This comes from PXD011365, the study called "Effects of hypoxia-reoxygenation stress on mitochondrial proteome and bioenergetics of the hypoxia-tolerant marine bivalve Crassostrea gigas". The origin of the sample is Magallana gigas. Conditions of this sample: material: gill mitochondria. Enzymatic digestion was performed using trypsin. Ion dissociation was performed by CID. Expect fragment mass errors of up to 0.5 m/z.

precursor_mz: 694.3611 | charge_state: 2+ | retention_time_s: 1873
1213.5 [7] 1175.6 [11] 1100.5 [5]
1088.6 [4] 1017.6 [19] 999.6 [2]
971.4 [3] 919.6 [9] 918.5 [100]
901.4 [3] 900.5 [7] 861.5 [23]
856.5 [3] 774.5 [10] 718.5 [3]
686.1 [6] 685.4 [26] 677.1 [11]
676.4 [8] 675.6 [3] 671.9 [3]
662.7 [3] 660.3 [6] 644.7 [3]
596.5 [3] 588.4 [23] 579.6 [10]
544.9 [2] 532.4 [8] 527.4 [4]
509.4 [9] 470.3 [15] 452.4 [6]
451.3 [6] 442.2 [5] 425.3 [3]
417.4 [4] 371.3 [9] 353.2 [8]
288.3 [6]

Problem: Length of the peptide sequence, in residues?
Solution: 13 amino acid residues.

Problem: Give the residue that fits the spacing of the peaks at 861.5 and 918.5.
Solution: Difference 57.0, in line with glycine (G) (residue mass 57.0).

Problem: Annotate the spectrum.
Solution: 288.3 = y2 | 353.2 = b4-H2O | 371.3 = b4 | 417.4 = y3 | 442.2 = a5 | 470.3 = b5 | 509.4 = b6-H2O or y9++ | 527.4 = b6 | 532.4 = y4 | 544.9 = y10++ | 579.6 = y11-H2O++ | 588.4 = y11++ | 596.5 = b7-H2O | 660.3 = y5 | 685.4 = precursor-H2O++ | 774.5 = y6 | 856.5 = b9 | 861.5 = y7 | 900.5 = y8-H2O | 918.5 = y8 | 919.6 = y8 isotope | 971.4 = b10 | 999.6 = y9-H2O | 1017.6 = y9 | 1088.6 = y10 | 1100.5 = b11 | 1175.6 = y11 | 1213.5 = b12

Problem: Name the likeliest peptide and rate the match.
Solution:
1. LVSAVGSNQDEIR (prob. 0.99)

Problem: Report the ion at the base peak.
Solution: The ion y8 gives the peak at m/z 918.5; it corresponds to the last 8 residues (GSNQDEIR), charge 1+.